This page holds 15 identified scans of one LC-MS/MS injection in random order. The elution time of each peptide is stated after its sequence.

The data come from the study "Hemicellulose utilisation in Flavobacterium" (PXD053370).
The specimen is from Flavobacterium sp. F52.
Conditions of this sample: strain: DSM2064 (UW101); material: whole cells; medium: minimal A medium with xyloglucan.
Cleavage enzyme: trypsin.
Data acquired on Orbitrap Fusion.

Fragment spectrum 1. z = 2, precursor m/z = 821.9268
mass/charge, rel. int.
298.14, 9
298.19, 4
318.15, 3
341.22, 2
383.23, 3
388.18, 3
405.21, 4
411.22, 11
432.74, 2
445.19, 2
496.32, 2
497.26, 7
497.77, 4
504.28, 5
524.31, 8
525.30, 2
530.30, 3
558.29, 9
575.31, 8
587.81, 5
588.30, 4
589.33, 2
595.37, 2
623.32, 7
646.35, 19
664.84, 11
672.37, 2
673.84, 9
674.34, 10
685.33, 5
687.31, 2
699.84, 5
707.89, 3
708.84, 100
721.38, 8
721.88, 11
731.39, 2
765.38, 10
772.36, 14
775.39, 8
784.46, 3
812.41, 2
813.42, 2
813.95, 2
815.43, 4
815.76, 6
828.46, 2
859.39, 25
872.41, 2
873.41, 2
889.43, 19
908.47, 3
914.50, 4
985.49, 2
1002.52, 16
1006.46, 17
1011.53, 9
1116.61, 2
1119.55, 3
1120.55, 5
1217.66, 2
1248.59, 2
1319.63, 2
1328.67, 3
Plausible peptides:
1. ILPAELFSSSFFER: confident, 99%
Peaks accounted for:
685.33 y5
772.36 y6
859.39 y7
1006.46 y8
1119.55 y9
1248.59 y10
1319.63 y11
708.84 y12^2
765.38 y13^2
524.31 b5
784.46 b7
699.84 y12-H2O^2
298.14 internal-PAE
411.22 internal-LPAE
558.29 internal-PAELF
Eluted at 44.6 min

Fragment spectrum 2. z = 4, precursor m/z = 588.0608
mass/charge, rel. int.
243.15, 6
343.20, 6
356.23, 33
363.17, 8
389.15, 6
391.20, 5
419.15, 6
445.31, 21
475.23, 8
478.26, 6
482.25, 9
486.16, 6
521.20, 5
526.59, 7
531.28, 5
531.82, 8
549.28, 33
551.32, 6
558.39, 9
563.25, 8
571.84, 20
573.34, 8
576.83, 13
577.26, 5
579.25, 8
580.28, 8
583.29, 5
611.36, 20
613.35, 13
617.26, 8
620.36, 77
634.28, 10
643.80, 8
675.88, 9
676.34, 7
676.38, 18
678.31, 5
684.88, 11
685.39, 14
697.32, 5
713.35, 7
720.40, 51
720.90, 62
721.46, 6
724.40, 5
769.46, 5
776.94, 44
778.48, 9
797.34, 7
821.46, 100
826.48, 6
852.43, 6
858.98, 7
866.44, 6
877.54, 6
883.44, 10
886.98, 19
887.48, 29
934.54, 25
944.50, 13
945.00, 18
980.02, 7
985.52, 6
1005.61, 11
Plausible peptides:
1. IYNADGYIAEPHGAVGYLGLKK: confident, 99%
Peaks accounted for:
445.31 y4
558.39 y5
721.46 y6
778.48 y7
877.54 y8
1005.61 y10
571.84 y11^2
620.36 y12^2
684.88 y13^2
720.40 y14^2
776.94 y15^2
886.98 y17^2
944.50 y18^2
980.02 y19^2
391.20 b3
577.26 b5
634.28 b6
797.34 b7
675.88 y13-H2O^2
676.38 y13-NH3^2
617.26 b6-NH3
363.17 internal-PHGA
685.39 y13^2+i
720.90 y14^2+i
887.48 y17^2+i
945.00 y18^2+i
Eluted at 30.5 min

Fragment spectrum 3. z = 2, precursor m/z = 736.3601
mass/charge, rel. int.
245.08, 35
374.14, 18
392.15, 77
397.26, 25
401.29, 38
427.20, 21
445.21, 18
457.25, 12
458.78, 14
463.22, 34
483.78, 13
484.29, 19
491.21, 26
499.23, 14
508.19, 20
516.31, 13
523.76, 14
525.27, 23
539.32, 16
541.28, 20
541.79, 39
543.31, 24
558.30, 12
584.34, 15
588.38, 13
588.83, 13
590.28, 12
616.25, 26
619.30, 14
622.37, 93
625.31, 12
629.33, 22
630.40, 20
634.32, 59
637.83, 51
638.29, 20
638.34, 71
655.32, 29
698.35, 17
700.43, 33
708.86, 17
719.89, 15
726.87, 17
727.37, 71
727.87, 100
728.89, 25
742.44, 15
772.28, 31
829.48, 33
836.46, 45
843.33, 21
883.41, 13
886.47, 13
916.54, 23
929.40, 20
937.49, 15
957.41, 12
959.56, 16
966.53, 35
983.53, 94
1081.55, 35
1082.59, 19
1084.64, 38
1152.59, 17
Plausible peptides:
1. GFDADHEAIDLLR: confident, 99%
Peaks accounted for:
401.29 y3
516.31 y4
700.43 y6
829.48 y7
966.53 y8
1081.55 y9
541.28 y9^2
1152.59 y10
634.32 y11^2
772.28 b7
843.33 b8
625.31 y11-H2O^2
Eluted at 34.3 min

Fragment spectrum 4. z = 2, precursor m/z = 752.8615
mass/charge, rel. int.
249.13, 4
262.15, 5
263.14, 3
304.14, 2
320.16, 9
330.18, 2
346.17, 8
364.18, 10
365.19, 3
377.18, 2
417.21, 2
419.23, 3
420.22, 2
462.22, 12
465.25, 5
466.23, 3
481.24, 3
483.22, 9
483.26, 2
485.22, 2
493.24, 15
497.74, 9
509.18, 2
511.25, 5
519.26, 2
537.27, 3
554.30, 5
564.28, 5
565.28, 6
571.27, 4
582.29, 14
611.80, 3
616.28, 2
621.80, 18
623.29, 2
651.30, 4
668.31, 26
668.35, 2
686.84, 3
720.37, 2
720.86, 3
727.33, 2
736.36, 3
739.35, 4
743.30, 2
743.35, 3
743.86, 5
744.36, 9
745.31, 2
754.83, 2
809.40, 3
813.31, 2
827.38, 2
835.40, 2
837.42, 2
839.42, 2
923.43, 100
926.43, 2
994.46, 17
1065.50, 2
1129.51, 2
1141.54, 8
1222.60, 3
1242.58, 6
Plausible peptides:
1. YVTFAPSAPGHDSR: confident, 99%
Peaks accounted for:
262.15 y2
377.18 y3
668.31 y6
739.35 y7
923.43 y9
462.22 y9^2
994.46 y10
497.74 y10^2
1141.54 y11
1242.58 y12
621.80 y12^2
263.14 b2
364.18 b3
511.25 b4
582.29 b5
837.42 b8
346.17 b3-H2O
493.24 b4-H2O
564.28 b5-H2O
483.26 a4
554.30 a5
743.86 precursor-H2O^2
744.36 precursor-NH3^2
320.16 internal-TFA
417.21 internal-TFAP
Eluted at 21.8 min

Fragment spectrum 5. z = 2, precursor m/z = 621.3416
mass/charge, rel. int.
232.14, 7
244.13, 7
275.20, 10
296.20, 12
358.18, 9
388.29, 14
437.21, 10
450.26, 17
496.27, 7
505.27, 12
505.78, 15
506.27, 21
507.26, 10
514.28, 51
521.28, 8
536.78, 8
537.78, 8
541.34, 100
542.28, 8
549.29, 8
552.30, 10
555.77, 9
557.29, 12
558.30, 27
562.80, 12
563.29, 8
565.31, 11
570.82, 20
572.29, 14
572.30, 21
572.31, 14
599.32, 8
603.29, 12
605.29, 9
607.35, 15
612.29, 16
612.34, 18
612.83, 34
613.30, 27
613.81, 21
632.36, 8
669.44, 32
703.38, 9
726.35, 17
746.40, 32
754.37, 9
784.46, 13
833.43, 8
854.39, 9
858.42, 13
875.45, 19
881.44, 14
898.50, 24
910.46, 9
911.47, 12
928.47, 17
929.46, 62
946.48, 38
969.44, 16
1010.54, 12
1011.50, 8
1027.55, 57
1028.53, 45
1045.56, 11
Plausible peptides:
1. TIENDKPVIGR: confident, 99%
Peaks accounted for:
541.34 y5
669.44 y6
784.46 y7
898.50 y8
1027.55 y9
514.28 y9^2
570.82 y10^2
1010.54 b9
505.78 b9^2
505.27 y9-H2O^2
612.34 precursor-H2O^2
612.83 precursor-NH3^2
Eluted at 15.1 min

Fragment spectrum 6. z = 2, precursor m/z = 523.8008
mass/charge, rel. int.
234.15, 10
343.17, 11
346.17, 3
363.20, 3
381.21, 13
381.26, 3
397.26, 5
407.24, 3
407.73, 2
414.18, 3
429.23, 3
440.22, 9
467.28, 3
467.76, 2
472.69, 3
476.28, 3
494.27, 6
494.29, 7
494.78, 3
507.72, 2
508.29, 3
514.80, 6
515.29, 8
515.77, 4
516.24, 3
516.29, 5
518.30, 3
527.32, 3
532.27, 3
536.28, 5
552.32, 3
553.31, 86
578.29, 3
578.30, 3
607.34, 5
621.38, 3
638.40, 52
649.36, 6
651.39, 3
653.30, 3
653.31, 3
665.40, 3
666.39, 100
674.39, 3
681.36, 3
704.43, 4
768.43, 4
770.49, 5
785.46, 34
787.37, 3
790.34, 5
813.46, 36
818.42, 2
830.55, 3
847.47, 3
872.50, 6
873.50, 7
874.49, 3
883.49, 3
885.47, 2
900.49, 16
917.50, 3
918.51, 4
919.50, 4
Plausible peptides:
1. RGEPIIFSK: confident, 99%
Peaks accounted for:
234.15 y2
381.21 y3
494.29 y4
704.43 y6
343.17 b3
440.22 b4
553.31 b5
666.39 b6
813.46 b7
407.24 b7^2
900.49 b8
363.20 y3-H2O
476.28 y4-H2O
536.28 b5-NH3
649.36 b6-NH3
638.40 a6
785.46 a7
514.80 precursor-H2O^2
515.29 precursor-NH3^2
Eluted at 20.2 min

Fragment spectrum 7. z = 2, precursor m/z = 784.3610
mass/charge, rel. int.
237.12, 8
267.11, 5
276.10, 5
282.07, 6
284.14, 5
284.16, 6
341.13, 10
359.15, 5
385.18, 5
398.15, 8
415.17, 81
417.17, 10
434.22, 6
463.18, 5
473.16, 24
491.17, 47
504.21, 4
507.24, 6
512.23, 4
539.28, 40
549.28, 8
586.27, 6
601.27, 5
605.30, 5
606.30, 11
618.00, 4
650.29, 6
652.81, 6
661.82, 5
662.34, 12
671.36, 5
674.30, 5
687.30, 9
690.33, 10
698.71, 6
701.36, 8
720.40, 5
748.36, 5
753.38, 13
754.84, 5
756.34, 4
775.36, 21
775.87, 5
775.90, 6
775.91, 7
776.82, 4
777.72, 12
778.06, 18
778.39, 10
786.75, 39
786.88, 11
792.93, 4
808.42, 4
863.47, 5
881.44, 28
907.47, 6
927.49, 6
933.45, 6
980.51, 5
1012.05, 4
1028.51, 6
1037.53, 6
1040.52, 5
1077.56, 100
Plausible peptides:
1. GMGGGMPVGAFTASAEK: confident, 99%
Peaks accounted for:
434.22 y4
606.30 y6
753.38 y7
881.44 y9
980.51 y10
1077.56 y11
539.28 y11^2
690.33 y15^2
491.17 b6
652.81 y14-H2O^2
473.16 b6-H2O
463.18 a6
775.36 precursor-H2O^2
359.15 internal-ASAE
Eluted at 30.7 min

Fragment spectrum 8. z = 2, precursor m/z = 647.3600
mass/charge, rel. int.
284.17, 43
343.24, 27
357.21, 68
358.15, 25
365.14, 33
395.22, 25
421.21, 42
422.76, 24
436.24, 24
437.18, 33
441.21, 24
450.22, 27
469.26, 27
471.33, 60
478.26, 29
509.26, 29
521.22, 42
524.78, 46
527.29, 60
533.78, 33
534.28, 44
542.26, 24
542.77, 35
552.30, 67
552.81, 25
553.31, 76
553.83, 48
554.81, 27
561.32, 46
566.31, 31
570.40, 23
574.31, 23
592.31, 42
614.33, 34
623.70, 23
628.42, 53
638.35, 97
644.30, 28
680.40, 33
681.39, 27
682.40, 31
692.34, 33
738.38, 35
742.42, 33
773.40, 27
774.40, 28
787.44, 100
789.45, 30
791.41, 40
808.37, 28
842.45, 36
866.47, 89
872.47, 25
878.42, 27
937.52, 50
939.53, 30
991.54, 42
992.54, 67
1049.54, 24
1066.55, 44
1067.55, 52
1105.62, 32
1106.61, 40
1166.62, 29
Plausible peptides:
1. KVEAWKEYLK: confident, 98%
Peaks accounted for:
552.30 y4
680.40 y5
866.47 y6
937.52 y7
469.26 y7^2
1066.55 y8
533.78 y8^2
357.21 b3
614.33 b5
742.42 b6
436.24 b7^2
574.31 b9^2
534.28 y4-H2O
1049.54 y8-NH3
524.78 y8-H2O^2
509.26 b8-NH3^2
638.35 precursor-H2O^2
421.21 internal-KEY
1067.55 y8+i
Eluted at 22.7 min

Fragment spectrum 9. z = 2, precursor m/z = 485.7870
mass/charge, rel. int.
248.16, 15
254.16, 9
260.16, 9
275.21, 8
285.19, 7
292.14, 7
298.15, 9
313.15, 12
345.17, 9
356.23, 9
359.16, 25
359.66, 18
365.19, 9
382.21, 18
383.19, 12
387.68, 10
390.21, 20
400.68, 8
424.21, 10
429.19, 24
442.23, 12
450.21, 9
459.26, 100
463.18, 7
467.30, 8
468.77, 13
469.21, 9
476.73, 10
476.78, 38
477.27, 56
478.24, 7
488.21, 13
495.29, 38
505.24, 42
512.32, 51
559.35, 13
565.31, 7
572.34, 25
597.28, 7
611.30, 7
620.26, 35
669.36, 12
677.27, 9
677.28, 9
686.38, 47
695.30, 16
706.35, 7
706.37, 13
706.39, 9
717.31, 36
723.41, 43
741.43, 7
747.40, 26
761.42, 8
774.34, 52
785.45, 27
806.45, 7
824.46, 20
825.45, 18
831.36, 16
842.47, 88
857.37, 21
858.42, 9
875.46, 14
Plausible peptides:
1. KGVNLPNTK: confident, 99%
Peaks accounted for:
248.16 y2
459.26 y4
572.34 y5
686.38 y6
785.45 y7
842.47 y8
285.19 b3
512.32 b5
723.41 b7
824.46 b8
345.17 y3-NH3
442.23 y4-NH3
669.36 y6-NH3
825.45 y8-NH3
382.21 b4-NH3
495.29 b5-NH3
706.39 b7-NH3
806.45 b8-H2O
476.78 precursor-H2O^2
477.27 precursor-NH3^2
Eluted at 13.0 min

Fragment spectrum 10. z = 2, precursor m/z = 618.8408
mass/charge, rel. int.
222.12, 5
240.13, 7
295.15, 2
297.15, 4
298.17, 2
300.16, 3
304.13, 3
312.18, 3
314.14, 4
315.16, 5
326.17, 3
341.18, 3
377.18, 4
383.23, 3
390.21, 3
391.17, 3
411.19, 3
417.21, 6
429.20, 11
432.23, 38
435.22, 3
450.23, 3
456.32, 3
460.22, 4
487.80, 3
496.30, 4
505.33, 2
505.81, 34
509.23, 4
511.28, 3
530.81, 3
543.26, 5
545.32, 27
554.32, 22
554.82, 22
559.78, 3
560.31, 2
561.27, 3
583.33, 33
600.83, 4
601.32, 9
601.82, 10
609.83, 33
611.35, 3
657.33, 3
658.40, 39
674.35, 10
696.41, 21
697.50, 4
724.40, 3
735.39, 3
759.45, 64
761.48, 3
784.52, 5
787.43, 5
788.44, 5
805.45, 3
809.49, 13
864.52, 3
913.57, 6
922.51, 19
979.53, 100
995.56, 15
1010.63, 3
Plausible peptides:
1. EKGYTLIWAR: confident, 99%
Peaks accounted for:
432.23 y3
545.32 y4
658.40 y5
759.45 y6
922.51 y7
979.53 y8
554.32 y9^2
315.16 b3
805.45 b7
240.13 b2-H2O
297.15 b3-H2O
460.22 b4-H2O
561.27 b5-H2O
674.35 b6-H2O
787.43 b7-H2O
609.83 precursor-H2O^2
435.22 internal-GYTL
450.23 internal-KGYT
554.82 y9^2+i
Eluted at 29.4 min

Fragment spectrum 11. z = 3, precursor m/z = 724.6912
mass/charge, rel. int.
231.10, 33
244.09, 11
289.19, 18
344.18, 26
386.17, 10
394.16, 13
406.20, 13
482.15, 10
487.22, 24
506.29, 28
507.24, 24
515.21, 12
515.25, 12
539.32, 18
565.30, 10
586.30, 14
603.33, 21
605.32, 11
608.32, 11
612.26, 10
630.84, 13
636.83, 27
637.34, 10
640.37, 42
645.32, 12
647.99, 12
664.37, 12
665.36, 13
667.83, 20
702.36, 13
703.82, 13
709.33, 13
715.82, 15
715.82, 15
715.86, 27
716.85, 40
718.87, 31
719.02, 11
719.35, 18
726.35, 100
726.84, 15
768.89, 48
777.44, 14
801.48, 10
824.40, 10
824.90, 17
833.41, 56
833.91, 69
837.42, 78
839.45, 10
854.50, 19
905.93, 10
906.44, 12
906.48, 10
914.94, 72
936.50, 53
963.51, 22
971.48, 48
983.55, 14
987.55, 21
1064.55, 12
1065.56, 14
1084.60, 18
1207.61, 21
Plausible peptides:
1. TEIYETYGMTETITHIAAK: confident, 99%
Peaks accounted for:
289.19 y3
539.32 y5
640.37 y6
854.50 y8
983.55 y9
1084.60 y10
608.32 y11^2
636.83 y12^2
768.89 y14^2
833.41 y15^2
914.94 y16^2
971.48 y17^2
647.99 y17^3
231.10 b2
344.18 b3
507.24 b4
824.40 y15-H2O^2
824.90 y15-NH3^2
905.93 y16-H2O^2
906.44 y16-NH3^2
719.02 precursor-NH3^3
394.16 internal-YET
719.35 precursor-NH3^3+i
833.91 y15^2+i
Eluted at 37.3 min

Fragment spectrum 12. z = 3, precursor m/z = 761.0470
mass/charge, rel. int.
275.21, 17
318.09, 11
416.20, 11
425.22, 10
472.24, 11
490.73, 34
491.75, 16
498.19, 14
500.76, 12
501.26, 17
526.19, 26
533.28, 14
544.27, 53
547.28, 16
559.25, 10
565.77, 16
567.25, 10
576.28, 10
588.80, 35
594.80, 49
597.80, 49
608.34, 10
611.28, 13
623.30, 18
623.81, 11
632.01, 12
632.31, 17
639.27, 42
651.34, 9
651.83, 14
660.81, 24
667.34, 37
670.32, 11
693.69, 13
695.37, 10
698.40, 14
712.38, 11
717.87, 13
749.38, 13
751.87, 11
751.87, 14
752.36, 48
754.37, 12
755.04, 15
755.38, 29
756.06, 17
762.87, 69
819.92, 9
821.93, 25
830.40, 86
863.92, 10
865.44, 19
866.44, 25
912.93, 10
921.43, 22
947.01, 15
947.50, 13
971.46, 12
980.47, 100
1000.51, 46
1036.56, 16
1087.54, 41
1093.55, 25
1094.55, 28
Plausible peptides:
1. SDDAHIILDLTSGIYNYDKK: confident, 99%
Peaks accounted for:
275.21 y2
667.34 y5
830.40 y6
472.24 y7^2
1000.51 y8
500.76 y8^2
1087.54 y9
544.27 y9^2
594.80 y10^2
651.34 y11^2
821.93 y14^2
947.01 y16^2
693.69 y18^3
318.09 b3
526.19 b5
639.27 b6
752.36 b7
865.44 b8
980.47 b9
490.73 b9^2
1093.55 b10
547.28 b10^2
597.80 b11^2
588.80 b11-H2O^2
632.31 b12-H2O^2
498.19 a5
611.28 a6
755.04 precursor-H2O^3
1094.55 b10+i
Eluted at 41.1 min

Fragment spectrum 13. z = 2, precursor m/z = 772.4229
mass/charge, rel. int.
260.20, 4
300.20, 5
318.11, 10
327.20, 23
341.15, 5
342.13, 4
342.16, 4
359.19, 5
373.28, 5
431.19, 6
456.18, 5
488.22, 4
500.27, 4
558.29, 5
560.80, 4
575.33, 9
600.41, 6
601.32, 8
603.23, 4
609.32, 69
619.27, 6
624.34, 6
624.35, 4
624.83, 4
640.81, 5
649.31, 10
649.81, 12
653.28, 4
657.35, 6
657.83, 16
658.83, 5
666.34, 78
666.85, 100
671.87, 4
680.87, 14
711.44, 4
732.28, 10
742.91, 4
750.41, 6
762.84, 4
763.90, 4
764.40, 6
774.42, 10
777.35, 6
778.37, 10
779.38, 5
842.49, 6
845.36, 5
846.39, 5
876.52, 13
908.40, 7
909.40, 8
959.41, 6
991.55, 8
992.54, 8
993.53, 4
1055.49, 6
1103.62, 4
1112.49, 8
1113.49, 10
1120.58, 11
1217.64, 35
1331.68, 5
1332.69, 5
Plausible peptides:
1. LVNPEDFENIILK: confident, 99%
Peaks accounted for:
260.20 y2
373.28 y3
600.41 y5
876.52 y7
991.55 y8
1120.58 y9
560.80 y9^2
1217.64 y10
609.32 y10^2
1331.68 y11
666.34 y11^2
327.20 b3
711.44 y6-H2O
657.35 y11-H2O^2
657.83 y11-NH3^2
763.90 precursor-NH3^2
341.15 internal-NPE
342.13 internal-PED
456.18 internal-NPED
732.28 internal-PEDFEN
666.85 y11^2+i
764.40 precursor-NH3^2+i
1332.69 y11+i
Eluted at 42.5 min

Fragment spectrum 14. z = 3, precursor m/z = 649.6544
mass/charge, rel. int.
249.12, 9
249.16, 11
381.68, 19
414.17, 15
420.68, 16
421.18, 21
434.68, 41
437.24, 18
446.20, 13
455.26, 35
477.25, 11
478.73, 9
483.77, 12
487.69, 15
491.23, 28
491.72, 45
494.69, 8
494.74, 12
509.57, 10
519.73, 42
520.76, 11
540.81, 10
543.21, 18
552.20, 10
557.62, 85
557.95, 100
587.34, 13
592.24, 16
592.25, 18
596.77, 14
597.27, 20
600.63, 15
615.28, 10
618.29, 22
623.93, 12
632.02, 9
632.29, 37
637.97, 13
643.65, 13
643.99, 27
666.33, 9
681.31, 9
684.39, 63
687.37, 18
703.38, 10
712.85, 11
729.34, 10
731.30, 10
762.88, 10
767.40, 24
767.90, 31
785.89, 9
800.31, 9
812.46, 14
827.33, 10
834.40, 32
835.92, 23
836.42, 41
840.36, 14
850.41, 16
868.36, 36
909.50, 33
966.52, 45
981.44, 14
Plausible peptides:
1. FEHETSHIGPGAPPIETK: confident, 99%
Peaks accounted for:
587.34 y5
684.39 y6
812.46 y8
909.50 y9
455.26 y9^2
966.52 y10
483.77 y10^2
767.40 y15^2
835.92 y16^2
557.62 y16^3
600.63 y17^3
414.17 b3
543.21 b4
731.30 b6
868.36 b7
434.68 b7^2
981.44 b8
491.23 b8^2
519.73 b9^2
596.77 b11^2
632.29 b12^2
729.34 b14^2
785.89 b15^2
850.41 b16^2
249.12 a2
840.36 a7
643.65 precursor-H2O^3
643.99 precursor-NH3^3
437.24 internal-PPIE
557.95 y16^3+i
597.27 b11^2+i
767.90 y15^2+i
836.42 y16^2+i
Eluted at 19.0 min

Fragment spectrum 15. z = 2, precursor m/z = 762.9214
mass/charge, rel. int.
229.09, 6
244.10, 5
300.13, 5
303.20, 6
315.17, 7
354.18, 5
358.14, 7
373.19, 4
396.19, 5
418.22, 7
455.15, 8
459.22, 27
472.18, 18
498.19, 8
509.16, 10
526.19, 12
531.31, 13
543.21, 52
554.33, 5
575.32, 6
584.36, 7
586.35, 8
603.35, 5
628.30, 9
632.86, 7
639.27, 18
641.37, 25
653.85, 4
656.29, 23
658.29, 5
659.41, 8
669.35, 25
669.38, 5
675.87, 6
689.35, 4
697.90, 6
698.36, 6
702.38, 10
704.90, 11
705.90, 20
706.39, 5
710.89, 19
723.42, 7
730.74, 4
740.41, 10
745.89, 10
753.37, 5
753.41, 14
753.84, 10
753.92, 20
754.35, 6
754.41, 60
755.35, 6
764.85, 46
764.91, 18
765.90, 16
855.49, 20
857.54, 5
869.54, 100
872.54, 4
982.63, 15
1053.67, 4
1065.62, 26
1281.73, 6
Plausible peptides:
1. NENNALPLKLDGVK: confident, 99%
Peaks accounted for:
303.20 y3
418.22 y4
531.31 y5
659.41 y6
869.54 y8
982.63 y9
1053.67 y10
584.36 y11^2
1281.73 y12
641.37 y12^2
705.90 y13^2
244.10 b2
358.14 b3
472.18 b4
543.21 b5
656.29 b6
632.86 y12-NH3^2
455.15 b4-NH3
526.19 b5-NH3
639.27 b6-NH3
628.30 a6
753.92 precursor-H2O^2
754.41 precursor-NH3^2
229.09 internal-NN
300.13 internal-NNA
Probable second peptide in the scan: DKAGSPLPGVNIVEK, charge 2, m/z 762.42; its peaks: b3 315.17, b5 459.22, b7 669.35, y8 855.49, y10 1065.62
Eluted at 28.0 min